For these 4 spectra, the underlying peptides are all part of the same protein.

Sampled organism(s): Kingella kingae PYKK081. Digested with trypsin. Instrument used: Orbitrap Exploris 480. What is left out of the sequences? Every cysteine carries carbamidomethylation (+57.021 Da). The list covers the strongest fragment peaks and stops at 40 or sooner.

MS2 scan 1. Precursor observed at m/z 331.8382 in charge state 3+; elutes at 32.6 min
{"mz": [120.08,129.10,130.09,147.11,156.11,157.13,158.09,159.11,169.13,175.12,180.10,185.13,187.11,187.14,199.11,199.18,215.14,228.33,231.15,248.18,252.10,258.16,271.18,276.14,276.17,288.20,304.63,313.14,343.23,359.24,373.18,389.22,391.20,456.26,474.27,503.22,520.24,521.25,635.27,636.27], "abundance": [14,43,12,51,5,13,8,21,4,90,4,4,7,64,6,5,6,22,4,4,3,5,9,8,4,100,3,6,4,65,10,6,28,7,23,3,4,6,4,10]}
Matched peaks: 175.12 y1 | 288.20 y2 | 359.24 y3 | 474.27 y4 | 276.17 b2 | 391.20 b3 | 520.24 b4 | 635.27 b5 | 158.09 y1-NH3 | 271.18 y2-NH3 | 456.26 y4-H2O | 258.16 b2-H2O | 373.18 b3-H2O | 248.18 a2 | 157.13 int(AI-CO) | 185.13 int(AI) | 120.08 imm(F)
Top hit: KFDEDAIR
Estimated probability: 99%

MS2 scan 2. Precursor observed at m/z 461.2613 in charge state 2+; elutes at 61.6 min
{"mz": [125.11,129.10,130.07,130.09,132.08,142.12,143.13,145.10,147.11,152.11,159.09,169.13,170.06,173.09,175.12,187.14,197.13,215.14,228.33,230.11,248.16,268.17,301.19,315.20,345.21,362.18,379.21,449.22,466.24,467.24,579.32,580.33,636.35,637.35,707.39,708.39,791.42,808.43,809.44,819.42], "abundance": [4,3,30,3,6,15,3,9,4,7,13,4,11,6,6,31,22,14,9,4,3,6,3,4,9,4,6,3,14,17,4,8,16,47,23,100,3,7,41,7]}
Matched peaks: 175.12 y1 | 379.21 y3 | 466.24 y4 | 579.32 y5 | 636.35 y6 | 707.39 y7 | 808.43 y8 | 215.14 b2 | 362.18 y3-NH3 | 449.22 y4-NH3 | 197.13 b2-H2O | 268.17 b3-H2O | 187.14 a2 | 230.11 int(TAG)
Top hit: LTAGLSFGR
Estimated probability: 99%

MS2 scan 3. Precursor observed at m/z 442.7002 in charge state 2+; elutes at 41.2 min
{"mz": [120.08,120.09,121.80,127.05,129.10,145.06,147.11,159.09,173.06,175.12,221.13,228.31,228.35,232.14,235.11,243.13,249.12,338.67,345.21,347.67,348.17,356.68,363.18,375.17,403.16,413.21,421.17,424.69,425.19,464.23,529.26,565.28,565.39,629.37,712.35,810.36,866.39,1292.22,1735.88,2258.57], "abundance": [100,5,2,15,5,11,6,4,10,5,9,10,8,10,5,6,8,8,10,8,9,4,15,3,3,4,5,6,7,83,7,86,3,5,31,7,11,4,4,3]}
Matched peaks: 175.12 y1 | 232.14 y2 | 363.18 y3 | 464.23 y4 | 565.28 y5 | 712.35 y6 | 356.68 y6²⁺ | 173.06 b2 | 421.17 b4 | 347.67 y6-H2O²⁺ | 810.36 y7-NH3 | 403.16 b4-H2O | 145.06 a2 | 221.13 int(FT-CO) | 249.12 int(FT) | 120.08 imm(F)
Top hit: GDFTTMGR
Estimated probability: 99%

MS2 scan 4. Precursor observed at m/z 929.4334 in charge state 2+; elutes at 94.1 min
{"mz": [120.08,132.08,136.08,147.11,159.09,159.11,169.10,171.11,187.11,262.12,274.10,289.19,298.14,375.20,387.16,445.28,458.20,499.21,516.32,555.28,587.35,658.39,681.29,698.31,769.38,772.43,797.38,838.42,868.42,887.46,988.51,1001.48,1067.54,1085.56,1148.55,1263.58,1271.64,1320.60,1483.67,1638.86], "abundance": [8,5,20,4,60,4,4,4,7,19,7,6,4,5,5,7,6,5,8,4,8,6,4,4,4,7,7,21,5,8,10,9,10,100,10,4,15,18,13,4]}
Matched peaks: 838.42 y7 | 1001.48 y8 | 1148.55 y9 | 1263.58 y10 | 1320.60 y11 | 1483.67 y12 | 262.12 b2 | 375.20 b3 | 120.08 imm(F) | 136.08 imm(Y)
Top hit: FNLYGDFYPFANSFR
Estimated probability: 99%

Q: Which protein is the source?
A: Outer membrane protein beta-barrel domain-containing protein (NCTC10529_01693, A0AAX2J7N4).

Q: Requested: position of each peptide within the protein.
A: GDFTTMGR (54-61), KFDEDAIR (65-72), FNLYGDFYPFANSFR (82-96), LTAGLSFGR (97-105).

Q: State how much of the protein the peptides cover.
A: 17%, that is 40 of 240 residues.